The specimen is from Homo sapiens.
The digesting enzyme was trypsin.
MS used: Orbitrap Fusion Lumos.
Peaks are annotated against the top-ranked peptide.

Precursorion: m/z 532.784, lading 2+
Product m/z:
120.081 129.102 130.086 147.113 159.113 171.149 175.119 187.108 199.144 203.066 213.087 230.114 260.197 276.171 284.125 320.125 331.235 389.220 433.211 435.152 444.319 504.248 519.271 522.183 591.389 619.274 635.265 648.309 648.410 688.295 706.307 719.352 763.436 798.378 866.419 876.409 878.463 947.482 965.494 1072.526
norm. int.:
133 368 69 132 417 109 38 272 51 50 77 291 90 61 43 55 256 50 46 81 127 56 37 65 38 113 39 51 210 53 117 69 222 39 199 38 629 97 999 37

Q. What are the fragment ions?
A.
y1 +K: 147.11
y2 +I: 260.20
y3 +A: 331.24
y4 +I: 444.32
y5 +F: 591.39
y6 +G: 648.41
y7 +D: 763.44
y8 +D: 878.46
y9 +S: 965.49
b2 +VS: 187.11
y1-H2O: 129.10
y1-NH3: 130.09
y9-H2O: 947.48
b3-H2O: 284.13
a2: 159.11
internal SD: 203.07
internal DGF: 320.13
internal GFIA: 389.22
internal DGFI: 433.21
internal DDGF: 435.15
imm. F: 120.08

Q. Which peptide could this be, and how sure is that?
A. VSDDGFIAIK, very high